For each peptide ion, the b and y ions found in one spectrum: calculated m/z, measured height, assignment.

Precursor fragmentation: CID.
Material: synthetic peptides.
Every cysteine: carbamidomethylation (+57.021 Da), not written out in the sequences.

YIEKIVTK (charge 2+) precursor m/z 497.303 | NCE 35
• [147.113]=2.0 "y1"
• [230.660]=3.0 "y4++"
• [248.160]=10.0 "y2"
• [277.155]=23.0 "b2"
• [347.229]=7.0 "y3"
• [359.229]=3.0 "y6++"
• [406.197]=6.0 "b3"
• [415.771]=19.0 "y7++"
• [460.313]=13.0 "y4"
• [534.292]=3.0 "b4"
• [588.408]=25.0 "y5"
• [647.376]=7.0 "b5"
• [717.451]=100.0 "y6"
• [746.445]=13.0 "b6"
• [830.535]=12.0 "y7"
• [847.492]=12.0 "b7"

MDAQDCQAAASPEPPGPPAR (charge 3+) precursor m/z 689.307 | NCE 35
• [246.156]=2.1 "y2"
• [247.075]=4.3 "b2"
• [249.145]=1.1 "y5++"
• [297.672]=5.4 "y6++"
• [318.112]=5.4 "b3"
• [343.209]=3.2 "y3"
• [346.198]=90.3 "y7++"
• [410.719]=2.1 "y8++"
• [440.262]=5.4 "y4"
• [446.170]=8.6 "b4"
• [459.246]=100.0 "y9++"
• [497.283]=20.4 "y5"
• [502.762]=26.9 "y10++"
• [538.280]=14.0 "y11++"
• [561.197]=22.6 "b5"
• [573.799]=11.8 "y12++"
• [594.336]=12.9 "y6"
• [609.317]=5.4 "y13++"
• [673.347]=23.7 "y14++"
• [691.389]=1.1 "y7"
• [721.228]=3.2 "b6"
• [753.362]=4.3 "y15++"
• [810.875]=7.5 "y16++"
• [820.431]=10.8 "y8"
• [849.287]=7.5 "b7"
• [874.905]=3.2 "y17++"
• [910.423]=8.6 "y18++"
• [917.484]=62.4 "y9"
• [920.324]=12.9 "b8"
• [967.937]=1.1 "y19++"
• [991.361]=11.8 "b9"
• [1004.516]=14.0 "y10"
• [1062.398]=25.8 "b10"
• [1075.553]=4.3 "y11"
• [1149.430]=34.4 "b11"
• [1375.525]=8.6 "b13"

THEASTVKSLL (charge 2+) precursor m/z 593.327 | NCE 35
• [239.114]=40.0 "b2"
• [245.186]=3.0 "y2"
• [332.218]=5.0 "y3"
• [368.156]=32.0 "b3"
• [427.722]=6.0 "b8++"
• [439.194]=13.0 "b4"
• [460.313]=18.0 "y4"
• [471.238]=26.0 "b9++"
• [474.274]=1.0 "y9++"
• [526.226]=7.0 "b5"
• [527.780]=100.0 "b10++"
• [542.803]=19.0 "y10++"
• [559.381]=7.0 "y5"
• [627.273]=6.0 "b6"
• [660.429]=7.0 "y6"
• [726.342]=42.0 "b7"
• [747.461]=19.0 "y7"
• [818.498]=29.0 "y8"
• [854.437]=17.0 "b8"
• [941.469]=7.0 "b9"
• [947.541]=57.0 "y9"
• [1054.553]=2.0 "b10"

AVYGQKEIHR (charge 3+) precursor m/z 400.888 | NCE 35
• [171.113]=20.0 "b2"
• [175.119]=3.0 "y1"
• [213.135]=5.0 "y3++"
• [312.178]=5.0 "y2"
• [334.176]=2.0 "b3"
• [341.703]=1.0 "y5++"
• [388.701]=3.0 "b7++"
• [425.262]=4.0 "y3"
• [434.243]=38.0 "y7++"
• [513.772]=2.0 "b9++"
• [515.775]=100.0 "y8++"
• [554.305]=2.0 "y4"
• [565.309]=12.0 "y9++"
• [776.394]=2.0 "b7"

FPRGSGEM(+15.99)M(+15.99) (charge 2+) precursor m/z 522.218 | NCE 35
• [166.053]=33.3 "y1"
• [245.128]=3.7 "b2"
• [313.089]=40.7 "y2"
• [366.177]=7.4 "b7++"
• [400.157]=25.9 "y7++"
• [401.230]=18.5 "b3"
• [439.695]=59.3 "b8++"
• [448.684]=66.7 "y8++"
• [458.251]=37.0 "b4"
• [499.153]=18.5 "y4"
• [545.283]=14.8 "b5"
• [602.305]=14.8 "b6"
• [643.206]=14.8 "y6"
• [731.347]=77.8 "b7"
• [799.307]=18.5 "y7"
• [878.383]=100.0 "b8"
• [896.360]=7.4 "y8"

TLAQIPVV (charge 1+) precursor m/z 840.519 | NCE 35
• [286.176]=3.0 "b3"
• [314.207]=9.0 "y3"
• [414.235]=16.0 "b4"
• [427.292]=5.0 "y4"
• [527.319]=100.0 "b5"
• [555.350]=9.0 "y5"
• [624.372]=4.0 "b6"
• [626.387]=8.0 "y6"
• [723.440]=20.0 "b7"

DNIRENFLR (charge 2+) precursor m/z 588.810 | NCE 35
• [175.119]=5.0 "y1"
• [230.077]=4.0 "b2"
• [288.203]=2.0 "y2"
• [417.733]=1.0 "y6++"
• [435.271]=3.0 "y3"
• [445.212]=2.0 "b7++"
• [474.275]=6.0 "y7++"
• [499.262]=3.0 "b4"
• [501.754]=1.0 "b8++"
• [531.296]=100.0 "y8++"
• [549.314]=13.0 "y4"
• [628.305]=5.0 "b5"
• [678.357]=12.0 "y5"
• [742.348]=3.0 "b6"
• [889.416]=8.0 "b7"
• [1002.500]=18.0 "b8"

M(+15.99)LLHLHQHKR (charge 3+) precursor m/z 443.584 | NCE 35
• [175.119]=10.6 "y1"
• [261.127]=8.5 "b2"
• [284.669]=4.3 "y4++"
• [303.214]=4.3 "y2"
• [312.681]=4.3 "b5++"
• [353.199]=10.6 "y5++"
• [374.211]=14.9 "b3"
• [381.210]=6.4 "b6++"
• [409.741]=14.9 "y6++"
• [440.273]=2.1 "y3"
• [478.270]=40.4 "y7++"
• [511.270]=6.4 "b4"
• [534.812]=100.0 "y8++"
• [568.331]=8.5 "y4"
• [577.816]=17.0 "b9++"
• [591.354]=27.7 "y9++"
• [624.354]=4.3 "b5"
• [705.390]=4.3 "y5"
• [761.413]=4.3 "b6"

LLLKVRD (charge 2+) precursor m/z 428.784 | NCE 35
• [227.175]=38.0 "b2"
• [259.158]=3.0 "y4++"
• [290.146]=5.0 "y2"
• [315.700]=53.0 "y5++"
• [340.259]=5.0 "b3"
• [362.266]=15.0 "b6++"
• [372.242]=44.0 "y6++"
• [389.214]=36.0 "y3"
• [517.309]=48.0 "y4"
• [567.423]=2.0 "b5"
• [630.393]=100.0 "y5"
• [743.477]=4.0 "y6"

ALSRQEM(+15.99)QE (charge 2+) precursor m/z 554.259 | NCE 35
• [185.128]=11.1 "b2"
• [272.160]=3.7 "b3"
• [276.119]=22.2 "y2"
• [416.703]=7.4 "b7++"
• [423.154]=22.2 "y3"
• [428.262]=13.0 "b4"
• [462.198]=14.8 "y7++"
• [480.732]=100.0 "b8++"
• [518.740]=3.7 "y8++"
• [680.256]=3.7 "y5"
• [685.363]=27.8 "b6"
• [832.398]=59.3 "b7"
• [836.357]=5.6 "y6"
• [923.389]=29.6 "y7"
• [960.457]=13.0 "b8"

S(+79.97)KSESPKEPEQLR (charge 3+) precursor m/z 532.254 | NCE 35
• [175.119]=4.0 "y1"
• [208.634]=2.0 "y3++"
• [288.203]=4.0 "y2"
• [321.682]=36.0 "y5++"
• [383.133]=1.0 "b3"
• [386.203]=3.0 "y6++"
• [412.681]=2.0 "b7++"
• [416.262]=6.0 "y3"
• [450.251]=3.0 "y7++"
• [477.202]=19.0 "b8++"
• [498.777]=19.0 "y8++"
• [512.175]=6.0 "b4"
• [525.729]=2.0 "b9++"
• [542.293]=18.0 "y9++"
• [545.304]=5.0 "y4"
• [590.250]=2.0 "b10++"
• [599.207]=3.0 "b5"
• [606.815]=39.0 "y10++"
• [642.357]=100.0 "y5"
• [650.331]=89.0 "y11++"
• [654.279]=2.0 "b11++"
• [710.821]=2.0 "b12++"
• [771.400]=13.0 "y6"
• [824.355]=4.0 "b7"
• [953.398]=1.0 "b8"

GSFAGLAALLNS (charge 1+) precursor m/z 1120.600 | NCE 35
• [517.298]=1.0 "y5"
• [533.272]=1.0 "b6"
• [588.335]=6.0 "y6"
• [604.309]=6.0 "b7"
• [675.346]=15.0 "b8"
• [701.419]=2.0 "y7"
• [758.441]=2.0 "y8"
• [788.430]=66.0 "b9"
• [829.478]=2.0 "y9"
• [901.514]=100.0 "b10"
• [976.546]=3.0 "y10"
• [1015.557]=43.0 "b11"

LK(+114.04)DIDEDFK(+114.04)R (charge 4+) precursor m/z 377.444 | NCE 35
• [175.119]=5.0 "y1"
• [178.618]=11.0 "b2++"
• [209.132]=1.0 "y2++"
• [227.122]=2.0 "y4+++"
• [236.132]=6.0 "b3++"
• [270.136]=9.0 "y5+++"
• [282.666]=13.0 "y3++"
• [292.674]=6.0 "b4++"
• [308.479]=6.0 "y6+++"
• [340.180]=17.0 "y4++"
• [346.173]=6.0 "y7+++"
• [350.187]=14.0 "b5++"
• [356.229]=8.0 "b2"
• [384.516]=1.0 "y8+++"
• [404.701]=15.0 "y5++"
• [414.709]=5.0 "b6++"
• [417.257]=7.0 "y2"
• [462.215]=100.0 "y6++"
• [465.228]=69.0 "y9+++"
• [471.256]=11.0 "b3"
• [472.222]=8.0 "b7++"
• [518.757]=10.0 "y7++"
• [564.325]=5.0 "y3"
• [576.270]=41.0 "y8++"
• [584.340]=4.0 "b4"
• [679.352]=7.0 "y4"
• [699.367]=3.0 "b5"